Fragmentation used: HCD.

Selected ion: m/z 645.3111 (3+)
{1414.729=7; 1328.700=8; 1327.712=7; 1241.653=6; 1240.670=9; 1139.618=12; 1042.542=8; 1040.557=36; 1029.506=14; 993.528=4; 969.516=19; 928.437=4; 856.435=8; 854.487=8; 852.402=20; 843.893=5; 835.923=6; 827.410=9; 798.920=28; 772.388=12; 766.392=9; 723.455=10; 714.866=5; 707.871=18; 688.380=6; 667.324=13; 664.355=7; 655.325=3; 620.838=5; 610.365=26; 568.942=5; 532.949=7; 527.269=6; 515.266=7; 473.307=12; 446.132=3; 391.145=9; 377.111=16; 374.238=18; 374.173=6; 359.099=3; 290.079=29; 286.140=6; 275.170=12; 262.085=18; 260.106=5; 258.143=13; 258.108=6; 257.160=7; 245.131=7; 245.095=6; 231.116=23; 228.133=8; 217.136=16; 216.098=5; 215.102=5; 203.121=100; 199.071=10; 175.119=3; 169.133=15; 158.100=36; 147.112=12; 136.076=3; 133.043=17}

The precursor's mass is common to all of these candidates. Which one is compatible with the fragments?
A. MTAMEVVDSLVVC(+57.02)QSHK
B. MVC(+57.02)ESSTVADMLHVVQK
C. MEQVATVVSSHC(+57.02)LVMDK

Answer: B (MVC(+57.02)ESSTVADMLHVVQK).

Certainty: 99%
Marked peaks: 133.04 [immonium C(cam)]; 147.11 [y1]; 203.12 [a2]; 217.14 [internal ML-CO]; 228.13 [internal VQ]; 231.12 [b2]; 245.13 [internal ML]; 257.16 [y2-H2O]; 258.14 [y2-NH3]; 260.11 [internal VC(+57.02)]; 262.09 [internal C(+57.02)E-CO]; 275.17 [y2]; 286.14 [internal VAD]; 290.08 [internal C(+57.02)E]; 359.10 [internal C(+57.02)ES-H2O]; 374.24 [y3]; 377.11 [internal C(+57.02)ES]; 391.15 [b3]; 473.31 [y4]; 515.27 [y14+++]; 610.37 [y5]; 620.84 [y11++]; 664.36 [y12++]; 707.87 [y13++]; 723.46 [y6]; 772.39 [y14++]; 843.89 [y15-NH3++]; 852.40 [y15++]; 854.49 [y7]; 969.52 [y8]; 1040.56 [y9]; 1139.62 [y10]; 1240.67 [y11]; 1327.71 [y12]; 1414.73 [y13]